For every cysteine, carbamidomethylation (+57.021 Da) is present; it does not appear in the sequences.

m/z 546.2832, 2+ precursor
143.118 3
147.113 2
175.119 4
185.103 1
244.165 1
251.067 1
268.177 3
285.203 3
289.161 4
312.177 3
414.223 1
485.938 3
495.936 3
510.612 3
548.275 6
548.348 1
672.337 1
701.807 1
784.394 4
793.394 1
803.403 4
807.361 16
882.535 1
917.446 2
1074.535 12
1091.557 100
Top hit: KRPYEENR (very likely, 90%)
PTMs: none
Formula: C46H74N16O15
Error: -0.1 ppm
Share of listed intensity explained: 73%
Bond coverage: 3 of 7
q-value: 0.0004
Protein match: Heterogeneous nuclear ribonucleoprotein U-like protein 1 (HNRNPUL1, Q9BUJ2)
Protein positions: 172-179
Observed mass: 1090.552 Da
Order not shown by the fragments: K1-R2, P3-E6
Matched peaks:
143.118 3 ?
147.113 2 ?
175.119 4 y1
185.103 1 ?
244.165 1 ?
251.067 1 ?
268.177 3 b2-NH3
285.203 3 b2
289.161 4 y2
312.177 3 ?
414.223 1 ?
485.938 3 ?
495.936 3 ?
510.612 3 ?
548.275 6 ?
548.348 1 ?
672.337 1 ?
701.807 1 ?
784.394 4 ?
793.394 1 ?
803.403 4 b6
807.361 16 y6
882.535 1 ?
917.446 2 b7
1074.535 12 ?
1091.557 100 parent

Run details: This sample is of Homo sapiens origin. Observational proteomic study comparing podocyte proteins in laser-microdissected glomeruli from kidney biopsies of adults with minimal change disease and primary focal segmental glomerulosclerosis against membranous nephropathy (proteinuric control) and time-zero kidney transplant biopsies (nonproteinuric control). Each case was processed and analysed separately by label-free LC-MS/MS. Peptides were generated by digestion with trypsin. Measurements were performed with Q Exactive as the instrument.